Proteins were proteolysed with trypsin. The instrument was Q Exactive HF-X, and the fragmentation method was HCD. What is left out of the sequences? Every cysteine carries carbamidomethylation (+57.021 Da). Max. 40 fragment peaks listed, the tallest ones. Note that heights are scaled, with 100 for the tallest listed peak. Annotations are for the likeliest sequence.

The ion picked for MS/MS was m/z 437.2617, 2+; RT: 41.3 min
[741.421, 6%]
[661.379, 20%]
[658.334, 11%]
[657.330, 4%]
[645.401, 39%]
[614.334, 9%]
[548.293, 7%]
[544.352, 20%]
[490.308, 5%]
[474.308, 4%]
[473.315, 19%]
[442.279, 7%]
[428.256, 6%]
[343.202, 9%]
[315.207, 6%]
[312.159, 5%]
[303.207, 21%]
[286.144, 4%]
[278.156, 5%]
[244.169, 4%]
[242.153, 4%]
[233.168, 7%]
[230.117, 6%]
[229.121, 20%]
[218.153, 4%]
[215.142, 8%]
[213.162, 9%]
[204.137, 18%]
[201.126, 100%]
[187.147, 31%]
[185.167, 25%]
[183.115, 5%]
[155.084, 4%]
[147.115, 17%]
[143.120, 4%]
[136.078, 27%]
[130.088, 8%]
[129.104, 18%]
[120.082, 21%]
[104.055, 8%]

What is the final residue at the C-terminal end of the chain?
Lysine, symbol K.

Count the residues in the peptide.
9 residues long.

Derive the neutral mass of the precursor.
872.509 Da, where the mass equals 2 times (m/z − 1.00728).

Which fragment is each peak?
147.115 (y1), 204.137 (y2), 303.207 (y3), 473.315 (y5), 544.352 (y6), 645.401 (y7), 229.121 (b2), 129.104 (y1-18), 130.088 (y1-17), 312.159 (b3-18), 201.126 (a2), 428.256 (precursor-18^2+), 185.167 (internal IV-28), 187.147 (internal LT-28), 213.162 (internal IV), 215.142 (internal LT), 230.117 (internal TAG), 242.153 (internal AGI), 343.202 (internal LTAG)

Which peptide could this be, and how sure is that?
- DLTAGIVGK, high

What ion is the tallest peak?
mz=201.126; ion=a2; description=the first 2 residues (DL), charge 1+, minus CO

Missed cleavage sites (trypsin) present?
Missed cleavages: none.

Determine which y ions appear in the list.
y1, y2, y3, y5, y6 and y7.